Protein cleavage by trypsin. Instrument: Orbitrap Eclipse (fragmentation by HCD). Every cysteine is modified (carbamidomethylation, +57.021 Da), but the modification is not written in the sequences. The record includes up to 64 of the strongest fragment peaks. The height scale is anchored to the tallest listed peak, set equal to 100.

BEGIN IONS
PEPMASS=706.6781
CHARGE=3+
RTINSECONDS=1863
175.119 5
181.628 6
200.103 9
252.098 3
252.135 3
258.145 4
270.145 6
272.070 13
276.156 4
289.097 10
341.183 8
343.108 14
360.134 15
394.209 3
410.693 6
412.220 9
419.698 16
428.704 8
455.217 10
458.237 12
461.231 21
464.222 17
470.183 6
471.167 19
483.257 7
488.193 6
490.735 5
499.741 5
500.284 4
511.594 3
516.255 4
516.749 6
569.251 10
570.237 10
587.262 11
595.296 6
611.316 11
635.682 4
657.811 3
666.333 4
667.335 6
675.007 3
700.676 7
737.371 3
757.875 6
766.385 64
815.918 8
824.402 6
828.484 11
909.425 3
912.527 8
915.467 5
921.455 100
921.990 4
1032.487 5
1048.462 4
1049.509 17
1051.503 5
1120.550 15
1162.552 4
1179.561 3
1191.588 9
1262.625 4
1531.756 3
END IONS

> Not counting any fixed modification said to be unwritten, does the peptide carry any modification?
None to report.

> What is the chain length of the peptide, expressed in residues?
21 residues long.

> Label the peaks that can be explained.
175.12	y1
458.24	y4
595.30	y5
666.33	y6
737.37	y7
824.40	y8
921.46	y9
461.23	y9++
1049.51	y10
1120.55	y11
1191.59	y12
1262.63	y13
667.34	y14++
1531.76	y16
766.39	y16++
815.92	y17++
915.47	y19++
289.10	b2
360.13	b3
488.19	b4
587.26	b5
1032.49	y10-NH3
516.26	y10-H2O++
516.75	y10-NH3++
757.88	y16-NH3++
272.07	b2-NH3
343.11	b3-NH3
470.18	b4-H2O
471.17	b4-NH3
569.25	b5-H2O
570.24	b5-NH3
909.43	b9-H2O
1051.50	b11-H2O
1179.56	b12-H2O
700.68	prec-H2O+++
200.10	internal AQ
252.14	internal PTA-H2O
270.15	internal PTA
341.18	internal PTAA
412.22	internal PTAAA
464.22	internal PSAAH
483.26	internal PTAAAA

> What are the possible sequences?
QCAQVPTAAAAQPSAAHGPER
Chance of being right: 0.99
Not ruled out: -

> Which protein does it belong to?
BAG family molecular chaperone regulator 3 (Bag3, G3ICC2), residues 153 to 173.